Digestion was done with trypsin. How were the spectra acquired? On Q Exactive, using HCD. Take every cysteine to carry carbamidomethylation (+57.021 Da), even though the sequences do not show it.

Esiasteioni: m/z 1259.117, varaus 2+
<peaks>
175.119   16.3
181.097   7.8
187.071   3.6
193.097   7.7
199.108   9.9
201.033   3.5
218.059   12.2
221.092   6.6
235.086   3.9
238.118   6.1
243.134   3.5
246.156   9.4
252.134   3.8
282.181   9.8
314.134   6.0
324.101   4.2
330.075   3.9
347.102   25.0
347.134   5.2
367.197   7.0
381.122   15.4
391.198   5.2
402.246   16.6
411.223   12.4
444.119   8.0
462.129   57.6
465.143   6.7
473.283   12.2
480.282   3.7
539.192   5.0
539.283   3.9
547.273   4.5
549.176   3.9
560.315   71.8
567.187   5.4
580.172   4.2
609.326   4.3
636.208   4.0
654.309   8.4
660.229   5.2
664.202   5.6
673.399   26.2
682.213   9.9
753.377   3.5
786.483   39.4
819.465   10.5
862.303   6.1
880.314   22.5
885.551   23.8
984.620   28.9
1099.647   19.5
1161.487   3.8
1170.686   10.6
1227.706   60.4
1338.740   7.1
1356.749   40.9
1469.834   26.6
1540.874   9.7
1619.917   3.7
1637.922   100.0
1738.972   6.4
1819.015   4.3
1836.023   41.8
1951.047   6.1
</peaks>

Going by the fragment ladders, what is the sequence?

For the precursor at m/z 1259.117 in charge state 2+, the neutral mass is 2516.219 Da.

y ladder from the C-terminus, baseline water + proton = 19.018:
y1 175.119: +156.101 = R
y2 246.156: +71.037 = A
y ion 402.246: +156.090 = tentatively R, or G + V, order unknown
y ion 473.283: +71.037 = A
y ion 560.315: +87.032 = S
y ion 673.399: +113.084 = L/I
y ion 786.483: +113.084 = L/I
y ion 885.551: +99.068 = V
y ion 984.620: +99.069 = V
y ion 1099.647: +115.027 = D
y ion 1170.686: +71.039 = A
y ion 1227.706: +57.020 = G
y ion 1356.749: +129.043 = E
y ion 1469.834: +113.085 = L/I
y ion 1540.874: +71.040 = A
y ion 1637.922: +97.048 = P
y ion 1738.972: +101.050 = T
y ion 1836.023: +97.051 = P
y ion 1951.047: +115.024 = D
The gap from the last y ion to the whole peptide (MH+) is 566.18, which corresponds to residues left unassigned

b series (read from the N-terminus; start 1.007, a proton):
b2 221.092: +220.085 = tentatively G + Y, order unknown
b3 381.122: +160.030 = C(+57.02)
b ion 567.187: +186.065 = tentatively W, or A + D, or E + G, order unknown
b ion 682.213: +115.026 = D
b ion 880.314: +198.101 = tentatively P + T, order unknown
b ion 1161.487: +281.173 = residues left unassigned

So far the sequence reads <220.085>C<186.065>DPTPALEGADVVLLSA<156.090>AR, with masses in place of the unread parts. Leu and Ile weigh the same, so both are written L.

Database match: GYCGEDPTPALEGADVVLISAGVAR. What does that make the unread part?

220.085: GY, 220.085 by calculation
186.065: GE, 186.064 by calculation
156.090: GV, 156.090 by calculation
Peptide mass: 2516.222 Da (calculated).

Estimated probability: 99%
Fragment annotation: 1637.922: y17; 560.315: y6; 1227.706: y13; 462.129: internal CGED; 1836.023: y19; 1356.749: y14; 786.483: y8; 984.620: y10; 1469.834: y15; 673.399: y7; 347.102: internal CGE; 885.551: y9; 880.314: b8; 1099.647: y11; 402.246: y4; 175.119: y1; 381.122: b3; 411.223: internal PALE; 218.059: internal CG; 473.283: y5; 1170.686: y12; 819.465: y17^2; 199.108: internal PT; 682.213: b6; 282.181: internal PAL; 1540.874: y16; 246.156: y2; 181.097: internal PT-H2O; 193.097: a2; 1338.740: y14-H2O; 367.197: internal PTPA; 221.092: b2; 1738.972: y18; 1951.047: y20; 862.303: b8-H2O; 314.134: internal DPT; 664.202: b6-H2O; 567.187: b5; 539.192: a5; 609.326: internal PTPALE; 324.101: internal YC; 539.283: internal PALEGA; 549.176: b5-H2O; 1161.487: b11; 1619.917: y17-H2O; 480.282: internal PTPAL; 187.071: internal GE; 243.134: internal LE